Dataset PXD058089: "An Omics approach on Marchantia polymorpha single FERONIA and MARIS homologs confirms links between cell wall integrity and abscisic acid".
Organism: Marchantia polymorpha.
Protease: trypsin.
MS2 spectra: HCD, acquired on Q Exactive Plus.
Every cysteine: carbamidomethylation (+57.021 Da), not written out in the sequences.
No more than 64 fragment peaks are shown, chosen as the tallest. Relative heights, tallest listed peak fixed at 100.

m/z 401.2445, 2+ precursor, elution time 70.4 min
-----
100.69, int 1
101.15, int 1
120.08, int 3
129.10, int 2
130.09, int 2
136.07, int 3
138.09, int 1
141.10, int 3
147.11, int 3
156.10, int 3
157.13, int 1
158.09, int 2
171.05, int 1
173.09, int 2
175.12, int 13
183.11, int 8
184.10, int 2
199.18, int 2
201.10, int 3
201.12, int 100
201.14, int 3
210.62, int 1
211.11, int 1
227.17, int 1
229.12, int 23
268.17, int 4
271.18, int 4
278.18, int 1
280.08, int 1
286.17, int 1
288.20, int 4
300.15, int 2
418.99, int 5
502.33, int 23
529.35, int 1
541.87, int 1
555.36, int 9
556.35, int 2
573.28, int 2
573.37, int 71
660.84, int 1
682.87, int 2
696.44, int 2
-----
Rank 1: DLATLIR
Assignment confidence: 0.90
Modified residues: none; Molecular formula: C35H64N10O11; Matched intensity: 82%; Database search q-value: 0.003; Protein's organism: Marchantia polymorpha; Precursor neutral mass: 800.474 Da; Order taken from the database: D1-L2, T4-L5
Explained peaks:
ion	m/z
y1-17	158.09
int(AT)	173.09
y1	175.12
int(LI-28)	199.18
a2	201.12
b2-18	211.11
int(LI)	227.17
b2	229.12
int(LAT-18)	268.17
y2-17	271.18
y5-18^2	278.18
int(LAT)	286.17
y2	288.20
b3	300.15
y4	502.33
y5-18	555.36
y5	573.37